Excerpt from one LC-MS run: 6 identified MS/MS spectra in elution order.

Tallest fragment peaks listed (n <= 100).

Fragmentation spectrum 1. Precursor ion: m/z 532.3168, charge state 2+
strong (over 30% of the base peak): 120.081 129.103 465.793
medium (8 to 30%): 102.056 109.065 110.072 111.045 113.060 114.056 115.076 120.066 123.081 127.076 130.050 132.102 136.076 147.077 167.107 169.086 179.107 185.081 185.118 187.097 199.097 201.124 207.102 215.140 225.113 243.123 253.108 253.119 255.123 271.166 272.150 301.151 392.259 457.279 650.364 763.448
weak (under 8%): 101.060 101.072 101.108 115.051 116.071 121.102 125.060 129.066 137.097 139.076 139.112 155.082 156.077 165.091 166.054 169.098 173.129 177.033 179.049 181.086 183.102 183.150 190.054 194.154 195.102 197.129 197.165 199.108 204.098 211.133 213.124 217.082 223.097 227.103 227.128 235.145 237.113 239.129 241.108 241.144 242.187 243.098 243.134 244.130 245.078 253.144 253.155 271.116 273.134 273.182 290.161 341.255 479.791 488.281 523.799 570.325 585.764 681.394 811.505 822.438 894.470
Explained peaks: y2 253.119, y7 822.438, b2 242.187, b3 341.255, b7 811.505, b8^2 479.791, b6-NH3 681.394, a1 101.108, parent-NH3^2 523.799, immonium F 120.081
Peptide call: KLVDKNIFS (fairly confident, 85%)
Modified residues: none
Backbone bonds with an ion: 4 of 8

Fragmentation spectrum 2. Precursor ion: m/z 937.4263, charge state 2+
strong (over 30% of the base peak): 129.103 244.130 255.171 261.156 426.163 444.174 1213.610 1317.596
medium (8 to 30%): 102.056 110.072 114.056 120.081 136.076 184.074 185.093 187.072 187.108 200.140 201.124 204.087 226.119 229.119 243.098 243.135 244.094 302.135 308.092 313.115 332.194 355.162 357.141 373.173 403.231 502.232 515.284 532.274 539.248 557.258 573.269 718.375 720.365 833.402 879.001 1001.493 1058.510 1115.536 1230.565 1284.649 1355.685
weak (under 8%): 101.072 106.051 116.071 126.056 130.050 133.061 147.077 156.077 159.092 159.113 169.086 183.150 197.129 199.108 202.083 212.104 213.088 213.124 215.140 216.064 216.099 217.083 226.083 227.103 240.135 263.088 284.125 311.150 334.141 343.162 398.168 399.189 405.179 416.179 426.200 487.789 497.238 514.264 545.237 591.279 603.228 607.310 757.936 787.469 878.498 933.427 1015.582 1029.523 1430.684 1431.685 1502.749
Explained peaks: y1 133.061, y2 261.156, y3 332.194, y4 403.231, y5 532.274, y7 718.375, y8 833.402, y10 1001.493, y11 1058.510, y12 1115.536, y13 1230.565, y14 1317.596, y15 1430.684, b1 114.056, b2 243.098, b3 357.141, b4 444.174, b5 557.258, y2-NH3 244.130, y5-H2O 514.264, b4-H2O 426.163, b5-H2O 539.248, a4 416.179, GGP internal 212.104, GPA internal 226.119, PAD internal 284.125, DSV internal 302.135, LSDG internal 373.173, immonium E 102.056, y15 M+1 1431.685
Peptide call: [Acetyl]-AENSLSDGGPADSVEAAKN (confident, 99%)
Modified residues: acetylation on the N-terminus
Backbone bonds with an ion: 16 of 18

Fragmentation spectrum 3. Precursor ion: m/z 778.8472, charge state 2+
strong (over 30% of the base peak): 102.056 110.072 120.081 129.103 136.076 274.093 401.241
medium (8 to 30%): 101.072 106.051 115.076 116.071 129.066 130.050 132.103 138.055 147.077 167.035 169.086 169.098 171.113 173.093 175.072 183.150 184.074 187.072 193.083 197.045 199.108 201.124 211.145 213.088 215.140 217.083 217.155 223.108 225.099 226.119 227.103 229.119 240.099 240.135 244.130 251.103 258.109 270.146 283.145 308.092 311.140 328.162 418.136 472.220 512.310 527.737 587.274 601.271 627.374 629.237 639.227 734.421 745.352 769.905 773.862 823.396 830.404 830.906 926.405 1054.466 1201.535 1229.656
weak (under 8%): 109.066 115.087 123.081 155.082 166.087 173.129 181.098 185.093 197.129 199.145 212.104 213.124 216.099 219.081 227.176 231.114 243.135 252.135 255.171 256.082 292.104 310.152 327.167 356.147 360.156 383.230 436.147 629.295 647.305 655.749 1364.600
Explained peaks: y1 106.051, y2 193.083, y3 356.147, b2 219.081, b6 629.237, b9 926.405, b10 1054.466, b10^2 527.737, b11 1201.535, b11^2 601.271, b12 1364.600, y2-H2O 175.072, b2-CH4SO 155.082, immonium Q 101.072, immonium H 110.072, immonium F 120.081, immonium Y 136.076
Peptide call: AM[Oxidation]DASHPSLQFYSS (confident, 99%)
Modified residues: oxidation on M2
Backbone bonds with an ion: 7 of 13
Looks chimeric with: HSIELNEPPLVHTA (2+), giving b2 225.099, y3 328.162, y7 734.421, b7 823.396, b11 1229.656

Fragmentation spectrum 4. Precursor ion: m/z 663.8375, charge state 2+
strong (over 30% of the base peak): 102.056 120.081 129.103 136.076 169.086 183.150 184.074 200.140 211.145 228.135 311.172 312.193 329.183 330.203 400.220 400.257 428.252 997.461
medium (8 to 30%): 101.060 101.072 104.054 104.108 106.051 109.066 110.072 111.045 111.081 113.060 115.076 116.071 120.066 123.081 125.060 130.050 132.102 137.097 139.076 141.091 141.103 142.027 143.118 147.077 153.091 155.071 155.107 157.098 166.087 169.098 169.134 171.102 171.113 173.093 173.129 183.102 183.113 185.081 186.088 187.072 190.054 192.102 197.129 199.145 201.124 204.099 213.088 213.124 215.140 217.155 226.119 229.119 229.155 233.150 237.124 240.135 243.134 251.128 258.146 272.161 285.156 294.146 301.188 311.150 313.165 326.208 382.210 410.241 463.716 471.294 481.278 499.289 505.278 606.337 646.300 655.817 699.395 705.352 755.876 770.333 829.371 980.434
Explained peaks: y1 120.066, y2 233.150, y3 330.203, b2 228.135, b3 285.156, b9 829.371, b11 997.461, y1-H2O 102.056, y2-H2O 215.140, y3-H2O 312.193, b11-NH3 980.434, a2 200.140
Peptide call: NLGGSAVDDPAPLT (fairly confident, 90%)
Modified residues: none
Backbone bonds with an ion: 6 of 13

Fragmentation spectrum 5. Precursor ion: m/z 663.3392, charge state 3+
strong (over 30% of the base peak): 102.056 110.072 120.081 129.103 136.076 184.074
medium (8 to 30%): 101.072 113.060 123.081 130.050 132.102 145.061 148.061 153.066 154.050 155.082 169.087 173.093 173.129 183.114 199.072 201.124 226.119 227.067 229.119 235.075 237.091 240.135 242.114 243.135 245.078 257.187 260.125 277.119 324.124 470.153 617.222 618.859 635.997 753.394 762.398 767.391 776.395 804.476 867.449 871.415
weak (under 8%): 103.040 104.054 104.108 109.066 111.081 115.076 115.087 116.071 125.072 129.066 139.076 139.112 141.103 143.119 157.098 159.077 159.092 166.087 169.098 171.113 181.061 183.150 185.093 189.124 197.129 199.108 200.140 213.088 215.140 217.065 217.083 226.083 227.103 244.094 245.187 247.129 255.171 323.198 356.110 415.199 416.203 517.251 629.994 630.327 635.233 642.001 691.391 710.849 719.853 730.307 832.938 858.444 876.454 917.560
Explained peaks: y2 237.091, y3 324.124, b2 245.078, b5 635.233, b13^2 719.853, b14^2 776.395, b15^2 832.938, b16^2 876.454, y2-CH4SO 173.093, y3-CH4SO 260.125, b2-H2O 227.067, b3-H2O 356.110, b4-H2O 470.153, b5-H2O 617.222, b6-H2O 730.307, b13-H2O^2 710.849, b14-H2O^2 767.391, b16-H2O^2 867.449, a1 102.056, a2 217.083, parent-CH4SO^3 642.001, immonium M 104.054, immonium H 110.072, immonium F 120.081
Peptide call: EDENFILKHTGPGILSM[Oxidation]A (fairly confident, 90%)
Modified residues: oxidation on M17
Backbone bonds with an ion: 6 of 17

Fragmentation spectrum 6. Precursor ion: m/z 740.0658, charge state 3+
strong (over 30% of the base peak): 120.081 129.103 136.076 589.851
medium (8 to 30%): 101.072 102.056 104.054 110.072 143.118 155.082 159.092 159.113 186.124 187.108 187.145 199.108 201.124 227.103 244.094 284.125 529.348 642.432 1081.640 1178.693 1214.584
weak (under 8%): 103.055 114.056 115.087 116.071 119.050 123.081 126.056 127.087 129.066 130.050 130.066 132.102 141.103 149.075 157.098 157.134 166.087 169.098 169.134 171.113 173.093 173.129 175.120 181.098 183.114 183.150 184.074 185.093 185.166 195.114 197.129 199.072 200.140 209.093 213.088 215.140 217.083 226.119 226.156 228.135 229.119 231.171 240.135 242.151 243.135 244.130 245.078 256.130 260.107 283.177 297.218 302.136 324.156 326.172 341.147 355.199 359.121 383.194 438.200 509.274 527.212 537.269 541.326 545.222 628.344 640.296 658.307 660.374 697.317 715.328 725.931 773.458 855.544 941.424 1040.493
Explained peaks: y1 175.120, y5 529.348, y6 642.432, y8 855.544, y10 1081.640, y10^2 541.326, y11 1178.693, y11^2 589.851, b2 187.108, b3 302.136, b5 545.222, b6 658.307, b7 715.328, b9 941.424, b10 1040.493, b2-H2O 169.098, b3-H2O 284.125, b5-H2O 527.212, b6-H2O 640.296, b7-H2O 697.317, a2 159.113, LGA internal 242.151, PPE internal 324.156, PEV internal 326.172, PEN internal 341.147, DQD internal 359.121, DLGP internal 383.194, PPEN internal 438.200, PPENV internal 537.269, immonium Q 101.072, immonium E 102.056
Peptide call: SVDQDLGPEVPPENVLGALLR (confident, 99%)
Modified residues: none
Backbone bonds with an ion: 12 of 20

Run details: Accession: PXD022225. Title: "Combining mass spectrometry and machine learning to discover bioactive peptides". Sample from Mus musculus. Peptidome map of seven metabolically active mouse tissues (liver, muscle, ileum, brain, pancreas, epididymal and subcutaneous fat) from four diabetes-research mouse groups: leptin receptor-deficient db/db versus db/+ on C57BL/KS, and C57BL/6J on low-fat versus high-fat diet, with 12 animals per group. The data were used to train a machine learning model that ranks candidate bioactive peptides, some of which were then tested for function. The sample: material: brain; strain: C57BL/KS; genotype: Lepr db/+; health: lean control; time: age 15 weeks. Peptides analyzed as is, no protease digest. These are HCD spectra.